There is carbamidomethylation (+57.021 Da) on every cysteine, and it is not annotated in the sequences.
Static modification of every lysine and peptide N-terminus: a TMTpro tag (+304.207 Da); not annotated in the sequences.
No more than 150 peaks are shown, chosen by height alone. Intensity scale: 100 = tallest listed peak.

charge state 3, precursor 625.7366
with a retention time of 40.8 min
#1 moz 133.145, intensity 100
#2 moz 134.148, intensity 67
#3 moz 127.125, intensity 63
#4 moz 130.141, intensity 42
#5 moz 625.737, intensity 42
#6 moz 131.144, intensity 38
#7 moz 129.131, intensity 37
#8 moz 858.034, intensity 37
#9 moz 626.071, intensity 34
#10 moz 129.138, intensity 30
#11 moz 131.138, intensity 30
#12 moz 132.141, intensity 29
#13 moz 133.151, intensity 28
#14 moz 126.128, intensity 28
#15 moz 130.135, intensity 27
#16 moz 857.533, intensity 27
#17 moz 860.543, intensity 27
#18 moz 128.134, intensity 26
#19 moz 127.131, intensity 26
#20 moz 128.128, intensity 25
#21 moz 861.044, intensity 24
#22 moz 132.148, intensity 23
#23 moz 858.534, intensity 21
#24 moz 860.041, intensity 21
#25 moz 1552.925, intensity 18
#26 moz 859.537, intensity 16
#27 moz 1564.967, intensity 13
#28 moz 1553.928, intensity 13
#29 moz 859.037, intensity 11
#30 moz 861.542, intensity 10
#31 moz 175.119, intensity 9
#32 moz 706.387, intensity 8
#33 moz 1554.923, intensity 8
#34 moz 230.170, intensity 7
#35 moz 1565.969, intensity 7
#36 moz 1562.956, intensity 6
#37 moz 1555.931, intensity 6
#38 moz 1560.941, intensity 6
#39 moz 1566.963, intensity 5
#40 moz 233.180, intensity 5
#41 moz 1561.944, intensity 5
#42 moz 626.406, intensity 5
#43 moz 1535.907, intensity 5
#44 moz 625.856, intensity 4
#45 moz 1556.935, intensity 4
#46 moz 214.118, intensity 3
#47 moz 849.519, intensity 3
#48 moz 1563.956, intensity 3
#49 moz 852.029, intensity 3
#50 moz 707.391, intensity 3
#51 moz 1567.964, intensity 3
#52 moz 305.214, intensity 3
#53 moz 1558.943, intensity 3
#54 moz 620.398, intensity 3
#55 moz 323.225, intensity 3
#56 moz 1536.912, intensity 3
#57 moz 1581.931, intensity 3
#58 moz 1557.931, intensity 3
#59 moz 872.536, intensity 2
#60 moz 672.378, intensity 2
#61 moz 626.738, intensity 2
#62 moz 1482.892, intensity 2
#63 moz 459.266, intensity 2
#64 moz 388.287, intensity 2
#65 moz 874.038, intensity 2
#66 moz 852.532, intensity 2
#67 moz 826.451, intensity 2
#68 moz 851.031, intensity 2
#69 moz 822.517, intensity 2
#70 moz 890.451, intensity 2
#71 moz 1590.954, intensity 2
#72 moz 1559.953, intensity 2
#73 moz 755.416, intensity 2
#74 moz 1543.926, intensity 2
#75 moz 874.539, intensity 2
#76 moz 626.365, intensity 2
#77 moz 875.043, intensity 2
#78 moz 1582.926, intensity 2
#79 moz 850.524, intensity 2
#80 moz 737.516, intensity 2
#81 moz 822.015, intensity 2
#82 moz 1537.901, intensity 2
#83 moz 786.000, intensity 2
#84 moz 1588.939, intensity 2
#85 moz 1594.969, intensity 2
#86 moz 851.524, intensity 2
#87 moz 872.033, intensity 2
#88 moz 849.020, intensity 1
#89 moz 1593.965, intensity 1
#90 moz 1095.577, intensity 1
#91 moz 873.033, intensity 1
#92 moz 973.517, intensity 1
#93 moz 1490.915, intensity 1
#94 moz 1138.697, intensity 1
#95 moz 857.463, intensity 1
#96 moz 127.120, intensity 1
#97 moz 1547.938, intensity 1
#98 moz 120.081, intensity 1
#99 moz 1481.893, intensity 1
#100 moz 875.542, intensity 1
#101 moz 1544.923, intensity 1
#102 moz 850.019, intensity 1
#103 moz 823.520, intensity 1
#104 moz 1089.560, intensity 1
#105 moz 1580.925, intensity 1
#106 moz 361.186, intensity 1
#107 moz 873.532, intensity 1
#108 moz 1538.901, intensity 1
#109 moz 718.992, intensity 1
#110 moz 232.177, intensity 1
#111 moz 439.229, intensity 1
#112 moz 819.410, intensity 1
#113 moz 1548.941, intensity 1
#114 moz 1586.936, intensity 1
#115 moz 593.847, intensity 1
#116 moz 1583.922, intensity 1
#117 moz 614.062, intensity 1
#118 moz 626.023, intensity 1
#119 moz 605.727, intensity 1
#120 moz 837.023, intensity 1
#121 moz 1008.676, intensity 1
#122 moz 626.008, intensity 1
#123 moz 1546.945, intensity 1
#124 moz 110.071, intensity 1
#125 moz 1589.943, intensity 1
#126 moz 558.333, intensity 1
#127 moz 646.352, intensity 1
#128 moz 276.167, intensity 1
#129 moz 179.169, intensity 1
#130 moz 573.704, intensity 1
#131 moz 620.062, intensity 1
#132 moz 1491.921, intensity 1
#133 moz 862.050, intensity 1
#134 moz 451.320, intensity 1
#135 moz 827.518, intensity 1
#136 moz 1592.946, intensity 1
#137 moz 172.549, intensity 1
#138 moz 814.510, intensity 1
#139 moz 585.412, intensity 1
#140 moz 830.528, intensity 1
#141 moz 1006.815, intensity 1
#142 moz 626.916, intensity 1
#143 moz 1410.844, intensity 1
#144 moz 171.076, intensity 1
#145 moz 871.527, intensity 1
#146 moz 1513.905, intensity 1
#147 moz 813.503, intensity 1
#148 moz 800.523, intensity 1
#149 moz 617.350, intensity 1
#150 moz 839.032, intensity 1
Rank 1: KKPGIYTR (high, 90%)
Mods: only the fixed ones; Formula: C68[13C]21H150N16[15N]6O20; Theoretical neutral mass: 1874.1923 Da; Precursor error: -2.3 ppm; Backbone bonds with an ion: 5 of 7; Organism: Homo sapiens; Residues whose order the peaks leave open: P3-I5
Identified fragments: reporter ion 133.145 | reporter ion 134.148 | reporter ion 127.125 | reporter ion 130.141 | parent 3+ 625.737 | reporter ion 131.144 | reporter ion 129.131 | reporter ion 129.138 | reporter ion 131.138 | reporter ion 132.141 | reporter ion 133.151 | reporter ion 126.128 | reporter ion 130.135 | reporter ion 128.134 | reporter ion 127.131 | reporter ion 128.128 | reporter ion 132.148 | y1 175.119 | y6 706.387 | y6 iso1 707.391 | intact tag 305.214 | b1 737.516 | y7 1138.697 | reporter ion 127.120 | b5 2+ 718.992 | y3 439.229 | y2 276.167 | parent-NH3 3+ 620.062 | b2 2+ 585.412 | b6 2+ 800.523

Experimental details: Source organism: Homo sapiens. Enzyme: trypsin. Data were collected with HCD fragmentation on Orbitrap Exploris 480.